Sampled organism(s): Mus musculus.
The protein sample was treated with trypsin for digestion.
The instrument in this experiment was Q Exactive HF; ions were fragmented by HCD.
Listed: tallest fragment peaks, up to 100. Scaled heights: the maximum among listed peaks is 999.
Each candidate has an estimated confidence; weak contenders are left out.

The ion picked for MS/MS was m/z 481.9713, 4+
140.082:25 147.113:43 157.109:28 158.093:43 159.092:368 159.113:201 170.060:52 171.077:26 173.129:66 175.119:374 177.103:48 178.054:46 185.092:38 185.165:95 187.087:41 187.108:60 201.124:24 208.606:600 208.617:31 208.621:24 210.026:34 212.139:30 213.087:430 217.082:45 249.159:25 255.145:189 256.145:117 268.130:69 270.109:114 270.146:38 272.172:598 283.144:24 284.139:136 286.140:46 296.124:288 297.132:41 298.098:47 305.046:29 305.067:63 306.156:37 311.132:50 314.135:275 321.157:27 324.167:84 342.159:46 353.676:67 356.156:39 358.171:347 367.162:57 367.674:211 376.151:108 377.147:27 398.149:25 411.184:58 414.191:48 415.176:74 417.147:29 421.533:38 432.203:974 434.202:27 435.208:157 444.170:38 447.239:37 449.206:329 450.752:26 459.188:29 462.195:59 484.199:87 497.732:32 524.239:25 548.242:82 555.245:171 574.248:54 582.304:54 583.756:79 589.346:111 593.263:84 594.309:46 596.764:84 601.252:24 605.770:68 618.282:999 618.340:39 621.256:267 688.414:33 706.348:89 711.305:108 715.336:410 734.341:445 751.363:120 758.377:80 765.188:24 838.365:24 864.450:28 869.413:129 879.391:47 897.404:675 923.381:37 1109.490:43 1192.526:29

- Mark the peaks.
  m/z 175.12: y1 +R
m/z 272.17: y2 +P
m/z 432.20: y3 +C(cam)
m/z 618.28: y4 +W
m/z 715.34: y5 +P
m/z 358.17: y5(2+)
m/z 187.11: b2 +SV
m/z 324.17: b3 +H
m/z 484.20: b4 +C(cam)
m/z 621.26: b5 +H
m/z 311.13: b5(2+)
m/z 734.34: b6 +L
m/z 367.67: b6(2+)
m/z 897.40: b7 +Y
m/z 449.21: b7(2+)
m/z 497.73: b8(2+) +P
m/z 1109.49: b9 +D
m/z 555.25: b9(2+)
m/z 605.77: b10(2+) +T
m/z 157.11: y1-H2O
m/z 158.09: y1-NH3
m/z 255.15: y2-NH3
m/z 414.19: y3-H2O
m/z 415.18: y3-NH3
m/z 601.25: y4-NH3
m/z 306.16: b3-H2O
m/z 879.39: b7-H2O
m/z 1192.53: b10-H2O
m/z 596.76: b10-H2O(2+)
m/z 159.11: a2
m/z 593.26: a5
m/z 706.35: a6
m/z 869.41: a7
m/z 185.09: int(PD-CO)
m/z 213.09: int(PD)
m/z 217.08: int(DT)
m/z 256.15: int(PW-CO)
m/z 284.14: int(PW)
m/z 296.12: int(PDT-H2O)
m/z 298.10: int(HC(cam))
m/z 314.14: int(PDT)
m/z 376.15: int(YPD)
m/z 411.18: int(C(cam)HL)
m/z 444.17: int(PWC(cam))
m/z 548.24: int(HC(cam)HL)
m/z 574.25: int(C(cam)HLY)
m/z 159.09: W immonium

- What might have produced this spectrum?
  SVHC(cam)HLYPDTPWC(cam)PR
ID confidence: confident
Other possibilities: nothing close